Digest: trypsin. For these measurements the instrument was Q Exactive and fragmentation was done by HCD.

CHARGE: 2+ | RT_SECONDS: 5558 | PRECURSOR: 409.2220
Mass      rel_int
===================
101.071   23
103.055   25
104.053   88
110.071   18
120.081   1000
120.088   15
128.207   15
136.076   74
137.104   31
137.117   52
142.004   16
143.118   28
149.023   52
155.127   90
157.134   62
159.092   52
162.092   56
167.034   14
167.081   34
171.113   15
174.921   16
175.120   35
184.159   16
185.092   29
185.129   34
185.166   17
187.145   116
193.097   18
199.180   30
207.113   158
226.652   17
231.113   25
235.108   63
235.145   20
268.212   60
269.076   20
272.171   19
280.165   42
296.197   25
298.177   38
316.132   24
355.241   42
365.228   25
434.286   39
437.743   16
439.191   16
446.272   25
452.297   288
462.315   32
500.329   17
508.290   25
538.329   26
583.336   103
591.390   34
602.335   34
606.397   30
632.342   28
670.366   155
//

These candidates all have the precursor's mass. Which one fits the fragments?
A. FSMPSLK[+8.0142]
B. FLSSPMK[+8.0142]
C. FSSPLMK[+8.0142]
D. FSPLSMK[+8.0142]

FSMPSLK[+8.0142], choice A. Matched b and y ions stand at 8 for A, 2 for B, 4 for C and 4 for D.

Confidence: 99%
Annotation: y1 (155.127), y2 (268.212), y3 (355.241), y4 (452.297), y4(2+) (226.652), y5 (583.336), y6 (670.366), b2 (235.108), y1-H2O (137.117), y4-H2O (434.286), a2 (207.113), internal PS-H2O (167.081), internal PS (185.092), internal PSL-H2O (280.165), internal PSL (298.177), internal SMP (316.132), Imm-M (104.053), Imm-F (120.081)